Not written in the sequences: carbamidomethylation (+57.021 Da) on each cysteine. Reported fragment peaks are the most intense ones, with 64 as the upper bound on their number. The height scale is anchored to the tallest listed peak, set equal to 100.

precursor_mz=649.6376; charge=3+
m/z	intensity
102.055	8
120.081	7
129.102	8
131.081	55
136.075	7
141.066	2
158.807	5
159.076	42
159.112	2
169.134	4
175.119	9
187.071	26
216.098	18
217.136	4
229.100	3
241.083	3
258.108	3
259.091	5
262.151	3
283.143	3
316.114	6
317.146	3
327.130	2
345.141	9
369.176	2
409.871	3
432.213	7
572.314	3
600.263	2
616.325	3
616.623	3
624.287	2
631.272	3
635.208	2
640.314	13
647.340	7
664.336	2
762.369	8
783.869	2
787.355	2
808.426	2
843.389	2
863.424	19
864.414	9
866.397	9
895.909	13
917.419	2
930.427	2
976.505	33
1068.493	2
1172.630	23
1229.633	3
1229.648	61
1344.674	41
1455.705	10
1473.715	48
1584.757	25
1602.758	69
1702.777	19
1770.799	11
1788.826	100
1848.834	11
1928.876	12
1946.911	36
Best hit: SAGEEEDGPVLTDEQKSR (high, 99%)
PTMs: none
Formula: C78H127N23O35
Calculated monoisotopic mass: 1945.8865 Da
Intensity explained: 78%
Neutral mass: 1945.891 Da
Peak annotations:
  175.119 y1
  262.151 y2
  647.340 y5
  762.369 y6
  863.424 y7
  432.213 y7(2+)
  976.505 y8
  1172.630 y10
  1229.648 y11
  1344.674 y12
  1473.715 y13
  1602.758 y14
  866.397 y15(2+)
  1788.826 y16
  930.427 y17(2+)
  159.076 b2
  216.098 b3
  345.141 b4
  1455.705 y13-H2O
  1584.757 y14-H2O
  1770.799 y16-H2O
  141.066 b2-H2O
  327.130 b4-H2O
  131.081 a2
  317.146 a4
  187.071 int GE
  241.083 int EE-H2O
  258.108 int EQ
  259.091 int EE
  316.114 int GEE
  369.176 int DGPV
  102.055 immonium E

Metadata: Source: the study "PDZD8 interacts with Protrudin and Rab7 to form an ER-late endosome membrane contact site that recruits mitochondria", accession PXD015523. The analysed material came from Homo sapiens. Experimental condition: strain: HCT116; material: cells; treatment: DSP crosslinking; extract: immunoprecipitation, on-bead tryptic digest. Cleavage enzyme: trypsin. Analysis was carried out on Q Exactive Plus. Peaks come from MaxQuant's processed lists, in which most multiply charged fragments are given as 1+.